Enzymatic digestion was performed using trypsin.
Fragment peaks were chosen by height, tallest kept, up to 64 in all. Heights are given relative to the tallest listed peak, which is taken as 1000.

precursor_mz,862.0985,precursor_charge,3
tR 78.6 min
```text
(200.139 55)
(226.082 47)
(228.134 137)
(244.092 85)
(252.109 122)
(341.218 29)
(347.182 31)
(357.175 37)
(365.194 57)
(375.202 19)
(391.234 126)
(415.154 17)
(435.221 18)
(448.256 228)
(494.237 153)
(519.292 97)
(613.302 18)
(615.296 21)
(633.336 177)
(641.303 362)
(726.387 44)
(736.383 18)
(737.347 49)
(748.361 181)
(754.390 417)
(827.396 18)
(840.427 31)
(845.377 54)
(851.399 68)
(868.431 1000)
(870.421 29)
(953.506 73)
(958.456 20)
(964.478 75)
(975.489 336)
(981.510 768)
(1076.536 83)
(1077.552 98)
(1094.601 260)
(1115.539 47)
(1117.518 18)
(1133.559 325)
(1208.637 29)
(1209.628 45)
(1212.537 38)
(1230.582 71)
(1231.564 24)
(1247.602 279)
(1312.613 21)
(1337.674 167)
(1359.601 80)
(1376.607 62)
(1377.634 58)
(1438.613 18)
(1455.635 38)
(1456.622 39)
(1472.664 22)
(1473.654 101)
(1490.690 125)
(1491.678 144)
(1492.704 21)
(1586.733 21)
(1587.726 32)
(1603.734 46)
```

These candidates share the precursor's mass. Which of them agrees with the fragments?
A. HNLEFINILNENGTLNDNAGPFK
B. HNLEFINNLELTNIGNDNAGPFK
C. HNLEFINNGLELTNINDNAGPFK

The answer is A.

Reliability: 99%
Fragment matches: internal NL-CO = 200.14; internal NE-H2O = 226.08; internal NL = 228.13; internal NE = 244.09; b2 = 252.11; internal INI = 341.22; b3-H2O = 347.18; internal NLE = 357.18; b3 = 365.19; internal FIN = 375.20; y3 = 391.23; y4 = 448.26; b4 = 494.24; y5 = 519.29; y12-H2O²⁺ = 615.30; y6 = 633.34; b5 = 641.30; b6-H2O = 736.38; y7 = 748.36; b6 = 754.39; y8-NH3 = 845.38; b7-NH3 = 851.40; b7 = 868.43; y9-NH3 = 958.46; y9 = 975.49; b8 = 981.51; y10 = 1076.54; b9 = 1094.60; y11-H2O = 1115.54; y11 = 1133.56; b10 = 1208.64; y12-NH3 = 1230.58; y12 = 1247.60; b11 = 1337.67; y14-H2O = 1472.66; y14-NH3 = 1473.65; y14 = 1490.69; y15-NH3 = 1586.73; y15-NH3 M+1 = 1587.73